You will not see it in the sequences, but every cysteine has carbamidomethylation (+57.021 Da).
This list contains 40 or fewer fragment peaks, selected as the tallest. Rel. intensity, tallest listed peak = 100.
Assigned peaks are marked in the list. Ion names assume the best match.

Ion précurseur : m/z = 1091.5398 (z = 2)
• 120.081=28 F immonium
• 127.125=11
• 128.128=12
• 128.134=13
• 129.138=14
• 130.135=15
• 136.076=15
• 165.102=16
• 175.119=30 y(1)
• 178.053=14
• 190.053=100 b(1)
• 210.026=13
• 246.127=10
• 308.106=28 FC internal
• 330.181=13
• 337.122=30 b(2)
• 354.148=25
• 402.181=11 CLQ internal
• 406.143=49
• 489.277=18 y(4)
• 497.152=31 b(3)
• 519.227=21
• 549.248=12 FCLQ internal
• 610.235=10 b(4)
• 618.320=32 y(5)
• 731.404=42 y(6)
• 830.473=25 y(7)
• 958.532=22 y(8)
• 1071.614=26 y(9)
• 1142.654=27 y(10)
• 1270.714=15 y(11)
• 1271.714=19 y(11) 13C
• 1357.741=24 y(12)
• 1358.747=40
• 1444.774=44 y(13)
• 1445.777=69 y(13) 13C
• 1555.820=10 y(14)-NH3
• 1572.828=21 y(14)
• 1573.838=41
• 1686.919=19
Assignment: (ac)-M(ox)FCLQSSQALQVLENSLR (0.99)
Formula: C92H152N26O31S2; Calculated mass: 2181.0558 Da; Precursor mass error: +4.2 ppm; Matched intensity: 66%; Bonds covered: 15 of 17; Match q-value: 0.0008; Source protein: Glycine N-acyltransferase-like protein Keg1 (Keg1, Q9DCY0); Species: Mus musculus; Measured neutral mass: 2181.065 Da; Residues the ladder does not order: N15-L17

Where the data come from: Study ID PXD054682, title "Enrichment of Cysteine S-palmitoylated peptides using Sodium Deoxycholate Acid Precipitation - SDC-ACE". Organisms in this study: Acyrthosiphon pisum and Mus musculus. Proteins were subjected to digestion with trypsin. Ions fragmented via HCD.